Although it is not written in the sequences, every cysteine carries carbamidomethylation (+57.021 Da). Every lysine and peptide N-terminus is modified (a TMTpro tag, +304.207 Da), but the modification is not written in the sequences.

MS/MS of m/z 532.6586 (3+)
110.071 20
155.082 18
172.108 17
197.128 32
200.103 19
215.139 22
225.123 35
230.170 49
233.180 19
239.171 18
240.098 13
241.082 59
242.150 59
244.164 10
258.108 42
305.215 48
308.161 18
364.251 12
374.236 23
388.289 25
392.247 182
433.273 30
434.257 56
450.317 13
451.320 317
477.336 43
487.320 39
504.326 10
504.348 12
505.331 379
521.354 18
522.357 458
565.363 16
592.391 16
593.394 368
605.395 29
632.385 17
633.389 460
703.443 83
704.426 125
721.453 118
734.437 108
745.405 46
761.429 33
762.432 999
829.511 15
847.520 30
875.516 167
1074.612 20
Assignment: SIQELQAAK - 0.99
Mods: only the fixed ones
Molecular formula: C58[13C]14H124N14[15N]4O21
Intensity explained: 88%
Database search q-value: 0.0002
Order not shown by the fragments: none
Peak labels: 451.320 [y1], 522.357 [y2], 593.394 [y3], 721.453 [y4], 392.247 [b1], 505.331 [b2], 633.389 [b3], 762.432 [b4], 875.516 [b5], 1074.612 [b7], 504.348 [y2-18], 703.443 [y4-18], 704.426 [y4-17], 487.320 [b2-18], 745.405 [b4-17], 364.251 [a1], 477.336 [a2], 605.395 [a3], 734.437 [a4], 847.520 [a5], 172.108 [internal QA-28], 200.103 [internal QA], 240.098 [internal QE-18], 242.150 [internal IQ], 258.108 [internal QE], 305.215 [intact tag]

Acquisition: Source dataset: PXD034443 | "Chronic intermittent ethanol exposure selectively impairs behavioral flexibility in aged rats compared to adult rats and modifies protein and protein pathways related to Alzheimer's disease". The sample derives from Rattus norvegicus. Protein digestion was performed with trypsin. The instrument used was Q Exactive HF.